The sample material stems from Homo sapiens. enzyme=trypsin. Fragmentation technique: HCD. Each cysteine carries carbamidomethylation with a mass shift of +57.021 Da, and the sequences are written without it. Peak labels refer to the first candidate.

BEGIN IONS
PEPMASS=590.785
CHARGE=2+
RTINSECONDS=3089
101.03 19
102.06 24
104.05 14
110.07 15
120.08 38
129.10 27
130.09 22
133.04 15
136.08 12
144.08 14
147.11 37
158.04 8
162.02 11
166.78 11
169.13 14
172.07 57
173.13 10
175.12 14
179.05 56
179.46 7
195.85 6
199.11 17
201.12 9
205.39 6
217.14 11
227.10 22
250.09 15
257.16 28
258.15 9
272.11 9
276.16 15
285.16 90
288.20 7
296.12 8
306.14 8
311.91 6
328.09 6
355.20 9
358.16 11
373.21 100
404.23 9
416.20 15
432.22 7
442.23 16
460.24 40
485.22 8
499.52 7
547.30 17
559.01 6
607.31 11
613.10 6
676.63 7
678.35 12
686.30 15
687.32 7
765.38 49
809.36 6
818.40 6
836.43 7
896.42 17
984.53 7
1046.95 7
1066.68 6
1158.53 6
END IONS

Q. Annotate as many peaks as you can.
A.
m/z 101.03: b1
m/z 102.06: immonium E
m/z 104.05: immonium M
m/z 120.08: immonium F
m/z 129.10: y1-H2O
m/z 130.09: y1-NH3
m/z 144.08: a2
m/z 147.11: y1
m/z 172.07: b2
m/z 199.11: internal PE-CO
m/z 227.10: internal PE
m/z 257.16: a3
m/z 258.15: y2-H2O
m/z 276.16: y2
m/z 285.16: b3
m/z 306.14: internal SAF
m/z 355.20: y3-H2O
m/z 373.21: y3
m/z 416.20: b4
m/z 442.23: y4-H2O
m/z 460.24: y4
m/z 485.22: b5-H2O
m/z 607.31: y5
m/z 678.35: y6
m/z 765.38: y7
m/z 896.42: y8

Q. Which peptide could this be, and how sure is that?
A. [Carbamyl]-GALMSAFSPEK
Confidence in the match: very high
Close rivals: none found

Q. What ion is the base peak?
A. The peak at m/z 373.21 is y3: the last 3 residues (PEK), charge 1+.